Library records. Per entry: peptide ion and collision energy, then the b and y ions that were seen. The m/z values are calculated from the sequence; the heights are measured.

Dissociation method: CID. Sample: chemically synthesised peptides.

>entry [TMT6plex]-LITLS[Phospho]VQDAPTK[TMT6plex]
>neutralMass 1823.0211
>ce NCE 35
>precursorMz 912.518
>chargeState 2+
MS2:
343.254	130 (b1)
376.276	220 (y1)
444.753	20 (y6 2+)
456.338	160 (b2)
477.323	30 (y2)
494.287	20 (y7 2+)
557.386	140 (b3)
574.376	320 (y3)
577.786	20 (y8 2+)
634.328	180 (y9 2+)
645.413	999 (y4)
670.470	170 (b4)
684.852	280 (y10 2+)
741.394	80 (y11 2+)
760.440	140 (y5)
837.468	130 (b5)
888.499	280 (y6)
936.537	30 (b6)
987.567	170 (y7)
1064.595	60 (b7)
1154.566	100 (y8)
1179.622	360 (b8)
1250.660	160 (b9)
1267.650	30 (y9)
1347.712	20 (b10)
1368.697	60 (y10)
1448.760	50 (b11)
1481.781	50 (y11)
//

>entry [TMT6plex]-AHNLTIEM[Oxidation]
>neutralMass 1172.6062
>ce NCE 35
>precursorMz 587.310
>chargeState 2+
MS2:
166.053	20 (y1)
295.096	190 (y2)
301.207	10 (b1)
333.200	60 (b4 2+)
383.724	160 (b5 2+)
408.180	130 (y3)
438.266	70 (b2)
440.266	100 (b6 2+)
504.787	999 (b7 2+)
509.228	140 (y4)
552.309	70 (b3)
622.312	30 (y5)
665.393	290 (b4)
736.355	30 (y6)
766.441	340 (b5)
879.525	829 (b6)
1008.568	240 (b7)
//

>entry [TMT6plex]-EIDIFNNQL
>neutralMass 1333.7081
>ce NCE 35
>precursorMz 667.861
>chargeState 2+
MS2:
260.160	62 (y2)
359.213	62 (b1)
374.203	62 (y3)
472.297	156 (b2)
488.246	219 (y4)
587.324	125 (b3)
635.315	375 (y5)
700.408	999 (b4)
748.399	62 (y6)
847.476	687 (b5)
863.426	62 (y7)
961.519	343 (b6)
1075.562	187 (b7)
//

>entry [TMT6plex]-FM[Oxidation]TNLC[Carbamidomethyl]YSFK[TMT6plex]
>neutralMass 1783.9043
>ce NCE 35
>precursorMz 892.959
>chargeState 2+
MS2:
610.376	333 (y3)
773.440	333 (y4)
852.449	999 (b5)
933.470	666 (y5)
//

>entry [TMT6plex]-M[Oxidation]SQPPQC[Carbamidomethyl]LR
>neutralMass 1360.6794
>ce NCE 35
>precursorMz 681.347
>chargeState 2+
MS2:
288.203	20 (y2)
377.206	70 (b1)
385.703	10 (y6 2+)
448.234	40 (y3)
464.238	50 (b2)
576.292	20 (y4)
592.296	440 (b3)
673.345	90 (y5)
770.398	999 (y6)
898.456	160 (y7)
914.460	50 (b6)
985.488	320 (y8)
1074.491	40 (b7)
1187.575	50 (b8)
//

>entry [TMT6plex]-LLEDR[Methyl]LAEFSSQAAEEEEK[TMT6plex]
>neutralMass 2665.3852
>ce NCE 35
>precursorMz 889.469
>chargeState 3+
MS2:
343.254	70 (b1)
376.276	230 (y1)
435.766	50 (b5 2+)
456.338	80 (b2)
482.245	10 (y6 2+)
492.308	20 (b6 2+)
505.318	270 (y2)
527.827	30 (b7 2+)
585.381	190 (b3)
592.348	290 (b8 2+)
625.309	10 (y9 2+)
634.361	360 (y3)
665.882	110 (b9 2+)
700.408	450 (b4)
709.398	130 (b10 2+)
752.914	70 (b11 2+)
763.404	410 (y4)
806.881	20 (y12 2+)
816.943	799 (b12 2+)
842.399	20 (y13 2+)
852.462	999 (b13 2+)
870.525	20 (b5)
892.446	30 (y5)
952.502	619 (b15 2+)
963.483	460 (y6)
984.000	639 (y15 2+)
1017.023	430 (b16 2+)
1034.520	310 (y7)
1041.513	300 (y16 2+)
1054.646	40 (b7)
1081.544	300 (b17 2+)
1106.034	30 (y17 2+)
1146.066	110 (b18 2+)
1162.579	220 (y8)
1183.688	70 (b8)
1249.611	80 (y9)
1330.757	40 (b9)
1336.643	50 (y10)
1417.789	30 (b10)
1483.711	50 (y11)
1504.821	30 (b11)
1632.879	20 (b12)
1703.917	20 (b13)
1774.954	10 (b14)
1796.875	10 (y14)
//